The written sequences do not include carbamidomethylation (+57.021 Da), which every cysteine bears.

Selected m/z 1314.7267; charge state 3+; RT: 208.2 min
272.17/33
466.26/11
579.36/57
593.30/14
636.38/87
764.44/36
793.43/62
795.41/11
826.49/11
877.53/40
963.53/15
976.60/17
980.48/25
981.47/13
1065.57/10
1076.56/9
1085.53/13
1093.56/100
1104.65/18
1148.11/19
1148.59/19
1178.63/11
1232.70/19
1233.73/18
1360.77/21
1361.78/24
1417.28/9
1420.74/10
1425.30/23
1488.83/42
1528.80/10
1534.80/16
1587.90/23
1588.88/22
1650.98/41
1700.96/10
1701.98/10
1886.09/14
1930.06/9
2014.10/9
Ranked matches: {"ASPSHITTANLPPQISSIIQGQLVQQQQVLQGPPLPR": 0.99}
Mods: none; Precursor mass error: +2.4 ppm; Share of listed intensity explained: 63%; Bond coverage: 16 of 36
Ion assignments:
272.17/33 <y2+>
466.26/11 <unassigned>
579.36/57 <y5+>
593.30/14 <b6+>
636.38/87 <y6+>
764.44/36 <y7+>
793.43/62 <unassigned>
795.41/11 <unassigned>
826.49/11 <unassigned>
877.53/40 <y8+>
963.53/15 <unassigned>
976.60/17 <y9+>
980.48/25 <b10+>
981.47/13 <unassigned>
1065.57/10 <a11+>
1076.56/9 <unassigned>
1085.53/13 <unassigned>
1093.56/100 <b11+>
1104.65/18 <y10+>
1148.11/19 <unassigned>
1148.59/19 <unassigned>
1178.63/11 <unassigned>
1232.70/19 <y11+>
1233.73/18 <unassigned>
1360.77/21 <y12+>
1361.78/24 <y12+ isotope>
1417.28/9 <unassigned>
1420.74/10 <unassigned>
1425.30/23 <y26++>
1488.83/42 <y13+>
1528.80/10 <b15+>
1534.80/16 <unassigned>
1587.90/23 <y14+>
1588.88/22 <unassigned>
1650.98/41 <unassigned>
1700.96/10 <unassigned>
1701.98/10 <unassigned>
1886.09/14 <unassigned>
1930.06/9 <unassigned>
2014.10/9 <y18+>

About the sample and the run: The sample derives from Homo sapiens. Sample conditions: strain: LoVo. Precursor fragmentation: HCD.